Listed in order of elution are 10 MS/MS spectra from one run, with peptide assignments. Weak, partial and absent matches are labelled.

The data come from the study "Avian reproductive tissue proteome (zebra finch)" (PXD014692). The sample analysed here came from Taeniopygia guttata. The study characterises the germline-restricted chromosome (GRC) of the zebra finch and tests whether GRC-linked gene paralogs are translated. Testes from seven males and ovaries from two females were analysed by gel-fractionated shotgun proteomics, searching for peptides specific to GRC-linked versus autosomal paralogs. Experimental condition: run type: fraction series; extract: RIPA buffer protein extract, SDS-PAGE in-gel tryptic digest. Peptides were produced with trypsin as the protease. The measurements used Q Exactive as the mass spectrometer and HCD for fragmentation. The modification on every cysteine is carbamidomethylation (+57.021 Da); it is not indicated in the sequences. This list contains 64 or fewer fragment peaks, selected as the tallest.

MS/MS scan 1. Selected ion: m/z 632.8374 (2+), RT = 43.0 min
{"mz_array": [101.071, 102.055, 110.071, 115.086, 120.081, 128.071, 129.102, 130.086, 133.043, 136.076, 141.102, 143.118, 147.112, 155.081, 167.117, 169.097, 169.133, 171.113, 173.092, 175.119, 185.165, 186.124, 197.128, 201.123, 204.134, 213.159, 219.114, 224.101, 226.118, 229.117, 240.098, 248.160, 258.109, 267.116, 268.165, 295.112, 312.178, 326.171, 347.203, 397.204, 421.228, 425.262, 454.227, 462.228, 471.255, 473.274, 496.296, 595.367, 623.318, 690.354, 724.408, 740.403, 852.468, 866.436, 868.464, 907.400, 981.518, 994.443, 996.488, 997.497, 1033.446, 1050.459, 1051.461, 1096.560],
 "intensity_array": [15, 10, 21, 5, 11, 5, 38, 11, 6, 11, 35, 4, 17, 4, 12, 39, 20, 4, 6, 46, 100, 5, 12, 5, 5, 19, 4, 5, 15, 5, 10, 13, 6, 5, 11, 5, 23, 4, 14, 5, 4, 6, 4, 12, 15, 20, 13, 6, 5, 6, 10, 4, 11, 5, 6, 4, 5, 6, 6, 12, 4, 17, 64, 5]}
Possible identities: no peptide assigned

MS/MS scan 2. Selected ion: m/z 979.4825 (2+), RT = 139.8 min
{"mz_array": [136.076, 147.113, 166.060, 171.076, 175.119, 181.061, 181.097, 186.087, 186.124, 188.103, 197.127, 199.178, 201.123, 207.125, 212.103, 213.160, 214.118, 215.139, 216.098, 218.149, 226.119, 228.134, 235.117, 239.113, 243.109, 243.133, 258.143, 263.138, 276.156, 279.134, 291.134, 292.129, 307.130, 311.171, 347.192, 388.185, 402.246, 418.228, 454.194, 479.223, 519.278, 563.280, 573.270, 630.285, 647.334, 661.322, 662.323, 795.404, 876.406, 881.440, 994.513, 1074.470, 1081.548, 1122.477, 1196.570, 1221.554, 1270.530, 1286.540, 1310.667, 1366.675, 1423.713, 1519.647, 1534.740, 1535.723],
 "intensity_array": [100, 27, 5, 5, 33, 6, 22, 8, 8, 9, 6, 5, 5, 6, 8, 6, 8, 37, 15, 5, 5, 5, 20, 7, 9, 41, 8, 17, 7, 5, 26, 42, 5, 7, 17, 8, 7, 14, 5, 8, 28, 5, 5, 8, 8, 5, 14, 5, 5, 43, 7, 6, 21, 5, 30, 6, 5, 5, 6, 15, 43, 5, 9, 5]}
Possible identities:
1. ELYQGGLDSISFQTAAEK with an M+1 precursor: 99%
Mods: none | Share of listed intensity explained: 62% | Bond coverage: 13 of 17 | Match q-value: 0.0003 | Order taken from the database: E1-L2, Y3-Q4, G6-L7, S11-F12
Peak labels: 136.076 = immonium Y; 147.113 = y1; 186.087 = int(QG); 201.123 = int(SI); 215.139 = a2; 228.134 = int(GGL); 243.109 = int(QGG); 243.133 = b2; 258.143 = y2-H2O; 276.156 = y2; 292.129 = int(YQ); 347.192 = y3; 388.185 = b3-H2O; 418.228 = y4; 519.278 = y5; 573.270 = b5-H2O; 630.285 = b6-H2O; 647.334 = y6; 876.406 = b8; 881.440 = y8; 994.513 = y9; 1081.548 = y10; 1196.570 = y11; 1366.675 = y13; 1423.713 = y14; 1534.740 = y15-NH3

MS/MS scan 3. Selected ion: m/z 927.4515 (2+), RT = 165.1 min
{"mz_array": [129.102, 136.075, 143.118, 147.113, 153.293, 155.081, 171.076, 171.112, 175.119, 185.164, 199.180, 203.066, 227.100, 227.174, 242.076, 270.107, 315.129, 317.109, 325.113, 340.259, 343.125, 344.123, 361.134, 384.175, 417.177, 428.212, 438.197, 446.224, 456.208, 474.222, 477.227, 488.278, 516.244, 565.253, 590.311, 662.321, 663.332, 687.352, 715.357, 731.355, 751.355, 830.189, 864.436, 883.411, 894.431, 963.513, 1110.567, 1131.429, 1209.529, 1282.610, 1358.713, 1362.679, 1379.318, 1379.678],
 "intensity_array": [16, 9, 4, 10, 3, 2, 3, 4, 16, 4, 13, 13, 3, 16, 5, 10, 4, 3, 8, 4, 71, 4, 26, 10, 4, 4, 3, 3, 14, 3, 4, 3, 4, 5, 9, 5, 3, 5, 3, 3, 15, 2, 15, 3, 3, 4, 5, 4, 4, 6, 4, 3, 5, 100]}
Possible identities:
1. DSGTIPGDFVLSVSESSR with an M+1 precursor: 99%
Mods: none | Share of listed intensity explained: 64% | Bond coverage: 10 of 17 | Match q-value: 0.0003 | Order taken from the database: D1-S2, G3-T4, G7-D8, S12-V13, S14-S17
Peak labels: 155.081 = int(PG); 175.119 = y1; 203.066 = b2; 242.076 = b3-H2O; 270.107 = int(PGD); 343.125 = b4-H2O; 361.134 = b4; 417.177 = int(PGDF); 446.224 = a5; 456.208 = b5-H2O; 474.222 = b5; 516.244 = int(PGDFV); 565.253 = y5; 751.355 = y7; 864.436 = y8; 963.513 = y9; 1110.567 = y10; 1282.610 = y12; 1362.679 = y13-NH3; 1379.678 = y13

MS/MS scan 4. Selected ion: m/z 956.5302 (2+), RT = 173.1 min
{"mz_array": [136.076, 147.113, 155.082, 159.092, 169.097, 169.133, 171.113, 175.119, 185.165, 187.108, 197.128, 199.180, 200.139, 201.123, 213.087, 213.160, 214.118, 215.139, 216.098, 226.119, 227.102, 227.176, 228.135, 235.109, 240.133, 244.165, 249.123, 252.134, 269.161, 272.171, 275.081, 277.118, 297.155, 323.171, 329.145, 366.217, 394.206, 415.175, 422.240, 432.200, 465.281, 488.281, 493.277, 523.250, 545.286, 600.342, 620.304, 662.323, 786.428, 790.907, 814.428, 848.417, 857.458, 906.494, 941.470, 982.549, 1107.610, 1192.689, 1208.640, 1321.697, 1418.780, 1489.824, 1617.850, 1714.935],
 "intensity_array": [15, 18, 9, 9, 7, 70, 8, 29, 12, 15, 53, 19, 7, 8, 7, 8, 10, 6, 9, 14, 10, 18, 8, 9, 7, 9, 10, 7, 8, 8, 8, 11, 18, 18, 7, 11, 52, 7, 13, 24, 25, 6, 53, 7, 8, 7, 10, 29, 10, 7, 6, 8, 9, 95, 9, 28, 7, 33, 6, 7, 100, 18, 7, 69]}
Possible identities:
1. VPPGAAPEPLPVQLLPCR with an M+1 precursor: 99%
Mods: only the fixed ones | Share of listed intensity explained: 73% | Bond coverage: 10 of 17 | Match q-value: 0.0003 | Order taken from the database: P3-A5, P7-E8, P9-L10, P11-V12, Q13-L14, P16-C17
Peak labels: 155.082 = int(PG); 169.097 = int(AP); 169.133 = a2; 175.119 = y1; 197.128 = b2; 199.180 = int(LL-CO); 200.139 = int(VQ-CO); 226.119 = int(PGA); 227.102 = int(PE); 227.176 = int(LL); 228.135 = int(VQ); 240.133 = int(AAP); 252.134 = int(PPG); 297.155 = int(PGAA); 323.171 = int(PPGA); 394.206 = int(PPGAA); 415.175 = y3-NH3; 422.240 = b5; 432.200 = y3; 465.281 = a6; 493.277 = b6; 523.250 = int(PGAAPE); 545.286 = y4; 786.428 = y6; 906.494 = y17++; 982.549 = y8; 1107.610 = b12-H2O; 1192.689 = y10; 1418.780 = y12; 1489.824 = y13; 1714.935 = y16

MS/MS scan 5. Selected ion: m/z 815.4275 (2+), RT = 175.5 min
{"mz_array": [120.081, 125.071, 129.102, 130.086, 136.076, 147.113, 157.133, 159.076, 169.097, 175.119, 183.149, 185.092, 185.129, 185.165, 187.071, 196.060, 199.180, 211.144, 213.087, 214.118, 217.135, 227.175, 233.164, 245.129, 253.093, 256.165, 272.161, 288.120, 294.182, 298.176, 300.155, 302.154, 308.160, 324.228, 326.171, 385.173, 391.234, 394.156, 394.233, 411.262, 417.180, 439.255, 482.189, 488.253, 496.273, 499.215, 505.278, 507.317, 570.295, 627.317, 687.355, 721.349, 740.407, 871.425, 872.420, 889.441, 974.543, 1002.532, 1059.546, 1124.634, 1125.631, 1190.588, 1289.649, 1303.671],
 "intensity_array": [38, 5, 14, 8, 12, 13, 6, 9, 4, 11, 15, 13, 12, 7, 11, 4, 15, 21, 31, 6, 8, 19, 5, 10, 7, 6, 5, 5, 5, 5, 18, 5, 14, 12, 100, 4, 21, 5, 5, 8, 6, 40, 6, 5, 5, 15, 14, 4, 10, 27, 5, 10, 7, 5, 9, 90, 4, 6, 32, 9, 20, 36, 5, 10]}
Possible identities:
1. DPLLMGIPASENPFK with an M+1 precursor: 99%
Mods: none | Share of listed intensity explained: 79% | Bond coverage: 11 of 14 | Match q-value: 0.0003 | Order taken from the database: D1-P2, P8-A9, S10-E11
Peak labels: 120.081 = immonium F; 129.102 = y1-H2O; 130.086 = y1-NH3; 147.113 = y1; 159.076 = int(AS); 169.097 = int(PA); 183.149 = int(PL-CO); 185.092 = a2; 199.180 = int(LL-CO); 211.144 = int(PL); 213.087 = b2; 217.135 = int(LM-CO); 227.175 = int(LL); 245.129 = int(LM); 288.120 = int(ASE); 294.182 = y2; 298.176 = a3; 302.154 = int(LMG); 308.160 = b3-H2O; 324.228 = int(PLL); 326.171 = b3; 385.173 = int(PASE); 391.234 = y3; 411.262 = a4; 439.255 = b4; 488.253 = y4-NH3; 499.215 = int(PASEN); 505.278 = y4; 570.295 = b5; 627.317 = b6; 721.349 = y6; 740.407 = b7; 871.425 = y8-H2O; 872.420 = y8-NH3; 889.441 = y8; 1002.532 = y9; 1059.546 = y10; 1190.588 = y11; 1303.671 = y12

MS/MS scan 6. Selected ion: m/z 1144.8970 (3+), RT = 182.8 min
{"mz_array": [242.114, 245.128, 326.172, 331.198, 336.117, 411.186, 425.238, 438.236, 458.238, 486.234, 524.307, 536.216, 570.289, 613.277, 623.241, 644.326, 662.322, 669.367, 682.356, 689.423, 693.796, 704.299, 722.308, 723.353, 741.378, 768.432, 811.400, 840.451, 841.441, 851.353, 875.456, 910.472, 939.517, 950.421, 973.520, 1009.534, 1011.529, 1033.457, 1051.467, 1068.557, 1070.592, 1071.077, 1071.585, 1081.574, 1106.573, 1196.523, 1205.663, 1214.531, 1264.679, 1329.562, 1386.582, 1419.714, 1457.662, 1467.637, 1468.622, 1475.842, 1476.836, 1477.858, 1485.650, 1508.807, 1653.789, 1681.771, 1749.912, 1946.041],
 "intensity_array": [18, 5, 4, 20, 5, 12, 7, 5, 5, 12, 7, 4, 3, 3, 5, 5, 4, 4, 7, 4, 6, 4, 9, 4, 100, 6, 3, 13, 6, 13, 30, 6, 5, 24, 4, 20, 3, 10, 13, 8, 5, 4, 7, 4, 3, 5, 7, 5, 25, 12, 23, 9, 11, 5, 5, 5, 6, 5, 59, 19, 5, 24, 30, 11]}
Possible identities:
1. DEGPHSVEVTYDGVPVPGSPFPVEVVPPTDPSK with an M+2 precursor: 99%
Mods: none | Share of listed intensity explained: 80% | Bond coverage: 19 of 32 | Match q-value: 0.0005 | Order taken from the database: D1-H5, P15-V16, P17-S19, P20-F21, P22-V23, P28-D30, P31-K33
Peak labels: 242.114 = int(PGS); 245.128 = int(PF); 326.172 = int(PVE); 331.198 = y3; 336.117 = int(YDG); 411.186 = int(PPTD); 425.238 = int(PVEV); 438.236 = int(PVPGS); 486.234 = int(PGSPF); 524.307 = int(PVEVV); 536.216 = b5; 570.289 = int(PFPVE); 623.241 = b6; 644.326 = y6; 693.796 = b13++; 704.299 = b7-H2O; 722.308 = b7; 741.378 = y7; 840.451 = y8; 851.353 = b8; 875.456 = y17++; 939.517 = y9; 950.421 = b9; 973.520 = y19++; 1033.457 = b10-H2O; 1051.467 = b10; 1068.557 = y10; 1196.523 = b11-H2O; 1214.531 = b11; 1264.679 = y12; 1329.562 = b12; 1386.582 = b13; 1457.662 = a14; 1467.637 = b14-H2O; 1485.650 = b14; 1508.807 = y14; 1681.771 = b16; 1749.912 = y17; 1946.041 = y19

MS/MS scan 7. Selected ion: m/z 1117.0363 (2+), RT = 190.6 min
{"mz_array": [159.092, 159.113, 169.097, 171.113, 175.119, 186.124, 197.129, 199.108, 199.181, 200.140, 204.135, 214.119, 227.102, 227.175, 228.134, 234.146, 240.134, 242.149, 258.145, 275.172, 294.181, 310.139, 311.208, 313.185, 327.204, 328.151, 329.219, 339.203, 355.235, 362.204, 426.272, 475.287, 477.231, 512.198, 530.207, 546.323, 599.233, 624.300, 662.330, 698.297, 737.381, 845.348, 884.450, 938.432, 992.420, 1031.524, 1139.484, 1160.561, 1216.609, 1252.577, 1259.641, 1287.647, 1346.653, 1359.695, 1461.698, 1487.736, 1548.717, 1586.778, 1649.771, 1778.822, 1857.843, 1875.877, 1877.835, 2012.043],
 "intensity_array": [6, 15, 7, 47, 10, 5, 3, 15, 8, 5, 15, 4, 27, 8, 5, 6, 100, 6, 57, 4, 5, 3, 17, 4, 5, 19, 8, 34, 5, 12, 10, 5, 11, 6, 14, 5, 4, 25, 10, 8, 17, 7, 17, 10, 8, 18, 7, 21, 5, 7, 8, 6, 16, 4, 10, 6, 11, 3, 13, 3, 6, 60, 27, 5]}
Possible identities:
1. AVSVPETSDSVEFFIFDSAGK with an M+1 precursor: 99%
Mods: none | Share of listed intensity explained: 70% | Bond coverage: 18 of 20 | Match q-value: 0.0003 | Order taken from the database: A1-V2, G20-K21
Peak labels: 171.113 = b2; 186.124 = y2-H2O; 197.129 = int(VP); 199.108 = int(PE-CO); 204.135 = y2; 227.102 = int(PE); 240.134 = b3-H2O; 258.145 = b3; 275.172 = y3; 310.139 = int(PET-H2O); 328.151 = int(PET); 339.203 = b4-H2O; 362.204 = y4; 477.231 = y5; 530.207 = int(PETSD); 624.300 = y6; 737.381 = y7; 884.450 = y8; 938.432 = y17++; 1031.524 = y9; 1160.561 = y10; 1259.641 = y11; 1346.653 = y12; 1461.698 = y13; 1548.717 = y14; 1649.771 = y15; 1778.822 = y16; 1857.843 = y17-H2O; 1875.877 = y17

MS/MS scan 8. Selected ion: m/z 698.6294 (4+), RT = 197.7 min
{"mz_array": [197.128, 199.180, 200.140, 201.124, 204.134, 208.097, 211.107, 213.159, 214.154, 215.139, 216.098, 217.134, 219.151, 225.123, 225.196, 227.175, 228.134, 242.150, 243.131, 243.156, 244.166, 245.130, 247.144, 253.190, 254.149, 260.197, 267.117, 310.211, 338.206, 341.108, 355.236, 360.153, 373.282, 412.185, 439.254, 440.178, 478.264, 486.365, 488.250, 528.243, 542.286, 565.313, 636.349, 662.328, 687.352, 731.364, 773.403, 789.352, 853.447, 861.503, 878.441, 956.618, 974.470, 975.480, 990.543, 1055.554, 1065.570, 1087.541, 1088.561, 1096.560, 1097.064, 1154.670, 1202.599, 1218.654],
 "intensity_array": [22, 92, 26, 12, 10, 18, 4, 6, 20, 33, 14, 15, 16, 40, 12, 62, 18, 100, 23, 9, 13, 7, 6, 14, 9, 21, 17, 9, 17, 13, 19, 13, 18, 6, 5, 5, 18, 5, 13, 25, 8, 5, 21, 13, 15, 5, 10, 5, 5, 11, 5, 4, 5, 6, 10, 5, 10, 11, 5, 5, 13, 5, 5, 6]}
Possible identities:
1. LQLLEPFDKWDGKDLEDM[Oxidation]LILIK with an M+3 precursor: 90%
Mods: oxidation on M18 | Share of listed intensity explained: 32% | Bond coverage: 9 of 22 | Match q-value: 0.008 | Order taken from the database: L1-Q2, L4-E5, P6-K13, D14-L15, D17-L19, I22-K23
Peak labels: 214.154 = a2; 225.123 = b2-NH3; 242.150 = b2; 260.197 = y2; 338.206 = b3-NH3; 355.236 = b3; 360.153 = int(PFD); 373.282 = y3; 486.365 = y4; 488.250 = int(PFDK); 789.352 = int(PFDKWD); 861.503 = y7; 990.543 = y8; 1096.560 = y18++; 1097.064 = y18++ isotope; 1154.670 = y10-CH4SO; 1218.654 = y10

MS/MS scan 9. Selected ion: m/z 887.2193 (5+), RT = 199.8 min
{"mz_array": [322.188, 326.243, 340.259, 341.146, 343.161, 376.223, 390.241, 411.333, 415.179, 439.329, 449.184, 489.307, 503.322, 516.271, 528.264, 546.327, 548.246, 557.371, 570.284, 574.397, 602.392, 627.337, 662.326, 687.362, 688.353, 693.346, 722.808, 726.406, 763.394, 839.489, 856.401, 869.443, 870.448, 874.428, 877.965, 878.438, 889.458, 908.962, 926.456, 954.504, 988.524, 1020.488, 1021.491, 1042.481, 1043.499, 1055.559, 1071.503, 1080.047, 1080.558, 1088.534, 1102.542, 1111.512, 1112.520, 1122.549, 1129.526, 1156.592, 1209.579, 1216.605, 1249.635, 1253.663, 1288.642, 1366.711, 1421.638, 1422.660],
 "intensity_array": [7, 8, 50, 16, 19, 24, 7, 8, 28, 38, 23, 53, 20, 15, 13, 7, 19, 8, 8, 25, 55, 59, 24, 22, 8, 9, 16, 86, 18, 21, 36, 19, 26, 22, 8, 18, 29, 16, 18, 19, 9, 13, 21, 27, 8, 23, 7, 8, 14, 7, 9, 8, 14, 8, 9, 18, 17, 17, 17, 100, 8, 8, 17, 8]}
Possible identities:
1. AIGHQWYWSYEYTDFKDLTFDSYM[Oxidation]IPTTDLPLGHFR with an M+2 precursor: 90%
Mods: oxidation on M24 | Share of listed intensity explained: 39% | Bond coverage: 13 of 35 | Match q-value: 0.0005 | Order taken from the database: A1-W6, Y10-E11, Y12-I25, P31-L32, G33-H34, F35-R36
Peak labels: 322.188 = y2; 415.179 = int(PTTD); 516.271 = y4; 528.264 = int(PTTDL); 627.337 = y11++; 693.346 = b6; 726.406 = y6; 839.489 = y7; 856.401 = b7; 954.504 = y8; 1042.481 = b8; 1055.559 = y9; 1111.512 = b9-H2O; 1112.520 = b9-H2O isotope; 1129.526 = b9; 1156.592 = y10; 1253.663 = y11; 1421.638 = b11

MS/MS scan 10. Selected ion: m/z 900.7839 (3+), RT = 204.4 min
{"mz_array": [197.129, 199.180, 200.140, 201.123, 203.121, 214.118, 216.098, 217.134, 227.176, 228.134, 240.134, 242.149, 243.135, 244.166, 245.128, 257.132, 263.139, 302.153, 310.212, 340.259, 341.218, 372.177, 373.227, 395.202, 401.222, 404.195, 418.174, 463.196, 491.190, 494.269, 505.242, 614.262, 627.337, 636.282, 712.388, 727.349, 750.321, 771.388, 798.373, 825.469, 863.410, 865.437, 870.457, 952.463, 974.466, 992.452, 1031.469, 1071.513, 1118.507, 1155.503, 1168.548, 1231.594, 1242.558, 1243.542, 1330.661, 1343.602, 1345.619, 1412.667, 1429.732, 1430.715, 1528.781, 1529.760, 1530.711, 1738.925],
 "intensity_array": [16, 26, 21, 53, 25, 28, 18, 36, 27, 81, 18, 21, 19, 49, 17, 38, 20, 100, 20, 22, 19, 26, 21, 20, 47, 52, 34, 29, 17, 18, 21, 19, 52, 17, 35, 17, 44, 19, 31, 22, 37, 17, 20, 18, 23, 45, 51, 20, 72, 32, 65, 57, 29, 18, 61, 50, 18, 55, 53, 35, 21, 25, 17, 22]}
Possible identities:
1. TVVNISSLCALEPFPSWALYCSGK with an M+1 precursor: 85%
2. other: 15%
Mods: only the fixed ones | Share of listed intensity explained: 14% | Bond coverage: 8 of 23 | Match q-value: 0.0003 | Order taken from the database: T1-V2, V3-C9, A10-E12, P13-F14, S16-W17, Y20-K24
Peak labels: 201.123 = b2; 614.262 = y5; 727.349 = y6; 798.373 = y7; 863.410 = y15++; 1071.513 = y9; 1168.548 = y10; 1412.667 = y12